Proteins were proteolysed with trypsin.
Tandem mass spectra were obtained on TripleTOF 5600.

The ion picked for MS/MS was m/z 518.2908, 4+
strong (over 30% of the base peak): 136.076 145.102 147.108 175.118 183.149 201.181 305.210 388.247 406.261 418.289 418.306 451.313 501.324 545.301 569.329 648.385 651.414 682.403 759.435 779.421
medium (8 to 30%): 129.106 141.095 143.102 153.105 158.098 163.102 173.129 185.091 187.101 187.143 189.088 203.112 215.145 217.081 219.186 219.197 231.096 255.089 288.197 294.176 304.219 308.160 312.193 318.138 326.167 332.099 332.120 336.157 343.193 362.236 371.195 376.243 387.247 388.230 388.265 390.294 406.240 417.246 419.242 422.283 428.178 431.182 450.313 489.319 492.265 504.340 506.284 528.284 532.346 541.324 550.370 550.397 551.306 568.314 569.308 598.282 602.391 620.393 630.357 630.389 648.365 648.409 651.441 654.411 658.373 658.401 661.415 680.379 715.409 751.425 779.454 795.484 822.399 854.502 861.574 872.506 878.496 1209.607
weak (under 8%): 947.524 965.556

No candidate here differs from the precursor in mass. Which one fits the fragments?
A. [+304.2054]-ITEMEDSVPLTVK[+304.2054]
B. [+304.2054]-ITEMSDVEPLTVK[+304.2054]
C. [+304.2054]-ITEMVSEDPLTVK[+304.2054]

Choice C, [+304.2054]-ITEMVSEDPLTVK[+304.2054]. Counting the matched b and y ions gives 8 for A, 8 for B and 10 for C.

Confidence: firm, 99%
Identified fragments: 451.313 = y1, 550.397 = y2, 651.441 = y3, 861.574 = y5, 418.289 = b1, 648.385 = b3, 779.421 = b4, 878.496 = b5, 965.556 = b6, 1209.607 = b8, 422.283 = y5-H2O^2, 501.324 = b2-H2O, 630.389 = b3-H2O, 947.524 = b6-H2O, 390.294 = a1, 620.393 = a3, 751.425 = a4, 312.193 = int PLT, 326.167 = int DPL, 431.182 = int VSED, 305.210 = intact tag
Probable co-eluting peptide: [+304.2054]-TYLLTLQEIR/3 at m/z 518.64, with 175.118 = y1, 417.246 = y3, 545.301 = y4, 569.329 = b2, 682.403 = b3, 759.435 = y6, 795.484 = b4